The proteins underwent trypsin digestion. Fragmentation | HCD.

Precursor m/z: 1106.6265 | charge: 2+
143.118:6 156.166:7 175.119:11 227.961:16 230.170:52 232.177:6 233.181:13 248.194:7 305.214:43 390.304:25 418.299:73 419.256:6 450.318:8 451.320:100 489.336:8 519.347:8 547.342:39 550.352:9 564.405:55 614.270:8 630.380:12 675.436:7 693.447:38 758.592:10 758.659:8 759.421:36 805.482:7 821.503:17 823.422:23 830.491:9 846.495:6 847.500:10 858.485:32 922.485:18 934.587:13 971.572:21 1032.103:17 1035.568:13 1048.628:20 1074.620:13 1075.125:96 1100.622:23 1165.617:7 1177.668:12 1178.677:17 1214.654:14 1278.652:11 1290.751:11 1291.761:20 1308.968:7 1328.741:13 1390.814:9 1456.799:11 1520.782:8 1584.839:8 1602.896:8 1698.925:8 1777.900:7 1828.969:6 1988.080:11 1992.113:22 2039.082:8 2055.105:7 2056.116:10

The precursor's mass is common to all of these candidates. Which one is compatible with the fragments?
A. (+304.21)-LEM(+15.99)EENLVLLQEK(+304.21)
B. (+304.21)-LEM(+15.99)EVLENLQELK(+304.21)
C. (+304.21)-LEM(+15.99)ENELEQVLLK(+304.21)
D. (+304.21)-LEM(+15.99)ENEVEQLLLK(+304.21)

The answer is B.

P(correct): 99%
Fragment matches: 451.320 -> y1; 564.405 -> y2; 693.447 -> y3; 821.503 -> y4; 934.587 -> y5; 1048.628 -> y6; 1177.668 -> y7; 1290.751 -> y8; 418.299 -> b1; 547.342 -> b2; 823.422 -> b4; 922.485 -> b5; 1035.568 -> b6; 1278.652 -> b8; 675.436 -> y3-H2O; 1777.900 -> y12-NH3; 630.380 -> b3-CH4SO; 759.421 -> b4-CH4SO; 858.485 -> b5-CH4SO; 971.572 -> b6-CH4SO; 1214.654 -> b8-CH4SO; 1584.839 -> b11-CH4SO; 390.304 -> a1; 519.347 -> a2; 1074.620 -> prec-CH4SO^2; 305.214 -> tag ion; 1178.677 -> y7 13C